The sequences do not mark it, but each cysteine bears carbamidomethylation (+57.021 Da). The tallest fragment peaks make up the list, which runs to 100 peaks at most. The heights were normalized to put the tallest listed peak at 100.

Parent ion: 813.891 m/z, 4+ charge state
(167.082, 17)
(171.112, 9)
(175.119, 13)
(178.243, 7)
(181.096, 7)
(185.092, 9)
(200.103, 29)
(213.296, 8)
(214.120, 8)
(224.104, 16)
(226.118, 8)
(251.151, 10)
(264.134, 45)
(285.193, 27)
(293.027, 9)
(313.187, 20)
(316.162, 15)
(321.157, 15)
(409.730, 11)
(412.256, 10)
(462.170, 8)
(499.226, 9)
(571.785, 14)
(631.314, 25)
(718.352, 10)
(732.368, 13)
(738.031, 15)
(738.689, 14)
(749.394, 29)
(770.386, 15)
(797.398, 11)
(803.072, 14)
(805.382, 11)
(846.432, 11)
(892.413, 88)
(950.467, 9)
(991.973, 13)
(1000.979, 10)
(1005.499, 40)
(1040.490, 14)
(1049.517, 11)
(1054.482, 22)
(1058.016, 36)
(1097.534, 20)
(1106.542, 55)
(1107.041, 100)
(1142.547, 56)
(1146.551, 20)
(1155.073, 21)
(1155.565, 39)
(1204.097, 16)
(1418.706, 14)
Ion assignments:
167.082  int(SP-H2O)
171.112  int(GL)
175.119  y1
185.092  int(SP)
200.103  b3
214.120  int(VN)
226.118  int(PQ)
251.151  int(IH)
285.193  a4
313.187  b4
316.162  y6(2+)
412.256  b5
499.226  int(QQNQ)
571.785  y11(2+)
631.314  y6
718.352  y7
738.031  y20(3+)
749.394  b9-H3PO4
770.386  y21(3+)
805.382  y8
892.413  y9
1000.979  y18-NH3(2+)
1005.499  y10
1058.016  y19(2+)
1097.534  y20-H2O(2+)
1106.542  y20(2+)
1107.041  y20(2+) isotope
1142.547  y11
1146.551  y21-NH3(2+)
1155.073  y21(2+)
1155.565  y21(2+) isotope
1418.706  y13
ID: AAGLVNPGS[Phospho]PPPPTQQNQYIHISSSPQSSGR (0.99)
PTMs: phosphorylation on S9; Elemental formula: C136H215N42O49P; Share of listed intensity explained: 75%; Bond coverage: 14 of 30; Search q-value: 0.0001; From protein: Ataxin-1 (Atxn1, P54254); Stretches of unproven order: A1-G3, N6-P10, P13-Q18, Y19-I20, P26-G30

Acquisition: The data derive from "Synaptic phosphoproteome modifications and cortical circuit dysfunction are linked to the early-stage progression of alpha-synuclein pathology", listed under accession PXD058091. Sample species: Mus musculus. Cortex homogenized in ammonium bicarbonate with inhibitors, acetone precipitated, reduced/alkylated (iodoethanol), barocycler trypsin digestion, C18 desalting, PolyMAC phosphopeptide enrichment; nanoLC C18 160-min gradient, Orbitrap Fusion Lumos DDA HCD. Conditions of this sample: strain: C57; material: sensorimotor cortex homogenate; treatment: alpha-synuclein preformed fibrils; time: 3 months post-injection; extract: phosphopeptide enrichment (PolyMAC). Peptides were generated by digestion with trypsin. The fragmentation method was HCD, and the measurements were made on Orbitrap Fusion Lumos.